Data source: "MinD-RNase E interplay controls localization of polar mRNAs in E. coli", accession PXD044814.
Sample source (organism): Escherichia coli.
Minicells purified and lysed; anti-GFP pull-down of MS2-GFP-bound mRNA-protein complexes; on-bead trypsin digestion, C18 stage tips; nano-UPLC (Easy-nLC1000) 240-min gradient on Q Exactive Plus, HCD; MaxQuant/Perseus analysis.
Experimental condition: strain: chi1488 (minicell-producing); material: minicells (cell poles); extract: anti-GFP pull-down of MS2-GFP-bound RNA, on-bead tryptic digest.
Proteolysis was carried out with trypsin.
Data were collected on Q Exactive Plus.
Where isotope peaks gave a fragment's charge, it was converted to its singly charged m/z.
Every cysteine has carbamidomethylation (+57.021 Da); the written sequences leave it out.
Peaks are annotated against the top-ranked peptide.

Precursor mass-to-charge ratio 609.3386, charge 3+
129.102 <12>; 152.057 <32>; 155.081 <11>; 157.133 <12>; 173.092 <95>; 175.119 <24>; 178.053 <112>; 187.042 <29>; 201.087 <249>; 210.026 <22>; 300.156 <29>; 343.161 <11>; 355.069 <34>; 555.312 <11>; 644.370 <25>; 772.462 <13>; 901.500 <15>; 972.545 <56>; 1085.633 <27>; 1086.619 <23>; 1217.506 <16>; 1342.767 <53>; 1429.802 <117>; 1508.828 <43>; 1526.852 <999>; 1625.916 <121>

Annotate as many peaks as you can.
175.119: y1 +R
644.370: y5
772.462: y6 +K
901.500: y7 +E
972.545: y8 +A
1085.633: y9 +L
1342.767: y12 +GTV
1429.802: y13 +S
1526.852: y14 +P
1625.916: y15 +V
201.087: b2 +AE
300.156: b3 +V
1508.828: y14-H2O
173.092: a2
343.161: int PSGT
555.312: int PSGTVL

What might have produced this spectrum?
AEVPSGTVLAEKQELVR
Reliability: near certain
Runners-up: -

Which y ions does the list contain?
y1, y5, y6, y7, y8, y9, y12, y13, y14 and y15.

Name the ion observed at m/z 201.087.
m/z 201.087 is b2: the first 2 residues (AE), charge 1+.

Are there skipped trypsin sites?
Missed sites: 1, after K12.

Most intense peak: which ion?
Peak at m/z 1526.852, assigned y14: the last 14 residues (PSGTVLAEKQELVR), charge 1+.